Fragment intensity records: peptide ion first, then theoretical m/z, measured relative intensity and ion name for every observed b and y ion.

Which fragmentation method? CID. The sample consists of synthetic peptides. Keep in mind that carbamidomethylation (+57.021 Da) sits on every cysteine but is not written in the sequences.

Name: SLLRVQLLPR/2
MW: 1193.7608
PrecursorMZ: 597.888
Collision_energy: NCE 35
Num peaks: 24
175.119 8 y1
201.123 6 b2
272.172 26 y2
285.192 1 b5 2+
314.207 4 b3
349.221 2 b6 2+
363.237 1 y6 2+
385.256 15 y3
441.288 8 y7 2+
462.305 5 b8 2+
470.309 24 b4
497.830 13 y8 2+
498.340 21 y4
554.372 28 y9 2+
569.377 32 b5
626.398 30 y5
697.436 10 b6
725.467 55 y6
810.520 28 b7
881.568 2 y7
923.604 100 b8
994.652 1 y8
1020.656 21 b9
1107.736 1 y9

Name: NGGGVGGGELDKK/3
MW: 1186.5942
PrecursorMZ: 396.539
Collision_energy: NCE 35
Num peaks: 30
138.108 3 y2 2+
147.113 2 y1
172.072 4 b2
229.093 4 b3
252.163 2 y4 2+
275.208 15 y2
286.115 1 b4
316.684 1 y5 2+
345.195 6 y6 2+
373.706 8 y7 2+
385.183 100 b5
402.217 58 y8 2+
442.204 2 b6
451.751 7 y9 2+
480.261 19 y10 2+
499.226 1 b7
503.319 5 y4
508.772 23 y11 2+
521.252 1 b12 2+
537.283 34 y12 2+
556.247 1 b8
632.361 1 y5
685.290 1 b9
689.383 1 y6
746.404 1 y7
798.374 1 b10
803.426 1 y8
902.494 1 y9
913.401 1 b11
959.516 1 y10

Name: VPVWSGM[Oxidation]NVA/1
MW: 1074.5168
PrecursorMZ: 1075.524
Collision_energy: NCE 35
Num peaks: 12
450.202 1 y4
482.276 4 b4
507.223 1 y5
569.308 8 b5
594.255 5 y6
626.330 3 b6
773.365 11 b7
780.334 22 y7
879.403 1 y8
887.408 25 b8
976.456 7 y9
986.476 100 b9